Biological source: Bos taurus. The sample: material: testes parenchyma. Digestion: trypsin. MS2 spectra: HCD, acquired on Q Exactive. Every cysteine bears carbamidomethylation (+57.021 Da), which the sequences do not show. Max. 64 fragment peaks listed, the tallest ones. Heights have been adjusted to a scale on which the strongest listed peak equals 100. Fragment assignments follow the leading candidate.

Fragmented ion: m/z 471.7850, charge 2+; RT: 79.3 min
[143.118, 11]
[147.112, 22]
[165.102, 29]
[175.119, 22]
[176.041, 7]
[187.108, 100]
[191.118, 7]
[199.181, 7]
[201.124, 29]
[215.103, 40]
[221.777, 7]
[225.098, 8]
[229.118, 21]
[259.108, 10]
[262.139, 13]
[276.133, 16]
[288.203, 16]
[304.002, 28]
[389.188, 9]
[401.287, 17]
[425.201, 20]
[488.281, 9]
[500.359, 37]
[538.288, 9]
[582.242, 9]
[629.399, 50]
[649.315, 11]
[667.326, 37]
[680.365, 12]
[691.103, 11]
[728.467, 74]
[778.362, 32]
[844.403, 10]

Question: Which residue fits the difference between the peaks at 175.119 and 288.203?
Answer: Taking the difference yields 113.084, in agreement with leucine or isoleucine (L/I), residue mass 113.084.

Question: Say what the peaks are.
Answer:
ion	m/z
y1	175.119
a2	187.108
internal VE-CO	201.124
b2	215.103
internal VE	229.118
y2	288.203
y3	401.287
b4-H2O	425.201
y4	500.359
y5	629.399
y6	728.467

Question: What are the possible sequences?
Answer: DVVEVLLR - almost certain, 99%

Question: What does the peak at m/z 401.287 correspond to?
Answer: The ion y3 accounts for m/z 401.287: the last 3 residues (LLR), charge 1+.

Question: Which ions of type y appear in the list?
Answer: y1, y2, y3, y4, y5 and y6.

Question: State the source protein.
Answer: Ankyrin repeat and SAM domain-containing protein 1A (ANKS1A, A0A3Q1MSQ6), residues 98 to 105.

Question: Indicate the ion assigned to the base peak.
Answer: Assignment for m/z 187.108: a2, i.e. the first 2 residues (DV), charge 1+, minus CO.